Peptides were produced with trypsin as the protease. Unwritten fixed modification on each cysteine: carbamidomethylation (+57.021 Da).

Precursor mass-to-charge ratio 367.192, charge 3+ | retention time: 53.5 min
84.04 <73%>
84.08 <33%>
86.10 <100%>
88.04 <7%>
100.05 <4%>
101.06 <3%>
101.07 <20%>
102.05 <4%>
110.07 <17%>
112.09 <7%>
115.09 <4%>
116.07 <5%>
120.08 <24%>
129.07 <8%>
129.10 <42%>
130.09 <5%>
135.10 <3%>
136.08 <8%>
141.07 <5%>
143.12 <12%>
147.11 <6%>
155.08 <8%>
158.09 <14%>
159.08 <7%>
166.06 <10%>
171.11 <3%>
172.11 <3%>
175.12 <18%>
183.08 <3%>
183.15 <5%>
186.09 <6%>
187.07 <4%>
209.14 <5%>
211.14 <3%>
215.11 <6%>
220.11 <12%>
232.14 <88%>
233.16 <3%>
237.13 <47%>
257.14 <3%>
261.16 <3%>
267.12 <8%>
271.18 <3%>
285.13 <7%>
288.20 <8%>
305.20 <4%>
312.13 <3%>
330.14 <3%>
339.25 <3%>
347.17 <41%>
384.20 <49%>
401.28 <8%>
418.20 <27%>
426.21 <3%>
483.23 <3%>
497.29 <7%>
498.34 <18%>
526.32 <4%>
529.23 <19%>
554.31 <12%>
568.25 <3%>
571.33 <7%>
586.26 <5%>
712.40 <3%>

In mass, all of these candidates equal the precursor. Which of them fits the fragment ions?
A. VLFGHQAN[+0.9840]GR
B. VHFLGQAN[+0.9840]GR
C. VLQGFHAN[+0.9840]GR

B (VHFLGQAN[+0.9840]GR). Count the b and y ions that match: 5 for A, 8 for B and 4 for C.

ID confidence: 0.99
Matched peaks: imm Q-NH3 (84.04), imm L/I (86.10), imm Q (101.07), imm H (110.07), imm R-NH3 (112.09), imm F (120.08), internal LG-CO (143.12), y1-NH3 (158.09), internal AN[+0.9840]-CO (159.08), internal LG (171.11), y1 (175.12), internal GQ (186.09), internal AN[+0.9840] (187.07), a2 (209.14), y2-NH3 (215.11), y2 (232.14), internal FL-CO (233.16), b2 (237.13), internal HF-CO (257.14), internal FL (261.16), internal HF (285.13), y3-NH3 (330.14), y3 (347.17), b3 (384.20), y4 (418.20), b4 (497.29), a5 (526.32), y5-NH3 (529.23), b5 (554.31), y6-NH3 (586.26)